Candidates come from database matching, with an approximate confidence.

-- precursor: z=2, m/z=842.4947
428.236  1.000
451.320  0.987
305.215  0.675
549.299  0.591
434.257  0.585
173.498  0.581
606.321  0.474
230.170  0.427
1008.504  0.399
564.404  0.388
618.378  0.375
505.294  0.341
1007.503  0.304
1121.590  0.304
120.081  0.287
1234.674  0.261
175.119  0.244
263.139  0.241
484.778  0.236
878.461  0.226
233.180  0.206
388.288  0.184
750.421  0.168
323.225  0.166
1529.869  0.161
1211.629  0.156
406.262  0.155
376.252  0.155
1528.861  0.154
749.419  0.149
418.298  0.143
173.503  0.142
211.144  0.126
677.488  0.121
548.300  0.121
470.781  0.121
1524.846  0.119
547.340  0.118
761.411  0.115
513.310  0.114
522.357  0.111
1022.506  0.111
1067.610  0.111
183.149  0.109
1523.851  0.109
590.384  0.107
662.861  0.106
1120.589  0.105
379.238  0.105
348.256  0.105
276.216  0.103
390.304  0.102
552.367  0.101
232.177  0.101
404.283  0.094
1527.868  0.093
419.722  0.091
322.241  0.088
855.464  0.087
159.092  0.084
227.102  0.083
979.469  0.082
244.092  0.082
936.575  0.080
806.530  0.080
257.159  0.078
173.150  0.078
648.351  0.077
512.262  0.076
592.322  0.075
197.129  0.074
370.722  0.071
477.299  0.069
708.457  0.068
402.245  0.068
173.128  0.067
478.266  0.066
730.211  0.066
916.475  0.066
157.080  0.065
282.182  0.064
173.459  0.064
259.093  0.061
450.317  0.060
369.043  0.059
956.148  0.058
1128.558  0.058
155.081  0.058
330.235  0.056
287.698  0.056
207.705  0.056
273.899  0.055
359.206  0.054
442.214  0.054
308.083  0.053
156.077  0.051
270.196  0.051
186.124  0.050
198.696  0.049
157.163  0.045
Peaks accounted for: cleaved tag 305.215 | a1 406.262 | b1 434.257 | y1 451.320 | a2 477.299 | b2 505.294 | y2 564.404 | a3 590.384 | b3 618.378 | y3 677.488 | b4 749.419 | y4 806.530 | b5 878.461 | b6 1007.503 | b7 1120.589
Possible sequences: {"(+304.21)-EALMEEILK(+304.21)": "99%"}
PTMs: a TMTpro tag on the N-terminus and a TMTpro tag on K9
Elemental formula: C63[13C]14H132N12[15N]4O22S
Calculated mass: 1682.9774 Da
Explained intensity: 28%
Backbone bonds with an ion: 8 of 8
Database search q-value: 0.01
Order not shown by the fragments: none

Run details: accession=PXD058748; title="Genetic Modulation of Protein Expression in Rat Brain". This one is from Rattus norvegicus. Sample conditions: material: whole brain. Digestion was done with trypsin. Which instrument and fragmentation? Orbitrap Fusion and HCD.